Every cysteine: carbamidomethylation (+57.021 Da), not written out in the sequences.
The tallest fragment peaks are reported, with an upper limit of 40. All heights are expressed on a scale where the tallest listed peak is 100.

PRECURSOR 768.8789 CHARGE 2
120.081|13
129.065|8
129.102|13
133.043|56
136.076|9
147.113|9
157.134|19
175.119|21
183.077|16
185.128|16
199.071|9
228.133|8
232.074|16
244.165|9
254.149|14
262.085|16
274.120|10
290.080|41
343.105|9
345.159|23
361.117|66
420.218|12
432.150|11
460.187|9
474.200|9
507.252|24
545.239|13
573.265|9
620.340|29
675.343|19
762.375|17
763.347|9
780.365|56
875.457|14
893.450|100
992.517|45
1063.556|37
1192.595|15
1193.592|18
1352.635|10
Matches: {"LACEAVLCLSSGTR": "confident, 99%"}
Molecular formula: C62H109N19O22S2; Monoisotopic mass: 1535.7436 Da; Precursor mass error: -0.2 ppm; Explained intensity: 79%; Protein match: Conjugal transfer protein (PMIP19, B1VJ58); Position in protein: 30-43; Species: Proteus mirabilis; Residues whose order the peaks leave open: L1-A2, S11-T13
Fragment assignments: 175.119 = y1; 420.218 = y4; 507.252 = y5; 620.340 = y6; 780.365 = y7; 893.450 = y8; 992.517 = y9; 1063.556 = y10; 1192.595 = y11; 1352.635 = y12; 185.128 = b2; 345.159 = b3; 474.200 = b4; 545.239 = b5; 763.347 = y7-NH3; 157.134 = a2; 232.074 = int. AC; 262.085 = int. CE-CO; 274.120 = int. LC; 290.080 = int. CE; 343.105 = int. ACE-H2O; 361.117 = int. ACE; 460.187 = int. CEAV; 133.043 = C(cam) immonium; 1193.592 = y11 13C

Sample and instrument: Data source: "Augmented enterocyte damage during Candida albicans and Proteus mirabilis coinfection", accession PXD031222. The study's record names Candida albicans and Proteus mirabilis HI4320. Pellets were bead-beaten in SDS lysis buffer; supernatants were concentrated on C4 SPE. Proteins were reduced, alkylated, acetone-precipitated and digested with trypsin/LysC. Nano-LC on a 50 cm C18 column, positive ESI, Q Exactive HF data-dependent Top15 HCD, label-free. The sample: strain: HI4320; medium: KBM cell culture medium; treatment: none (unconditioned medium); time: 5 h. Protease used: trypsin. Instrument used: Q Exactive HF.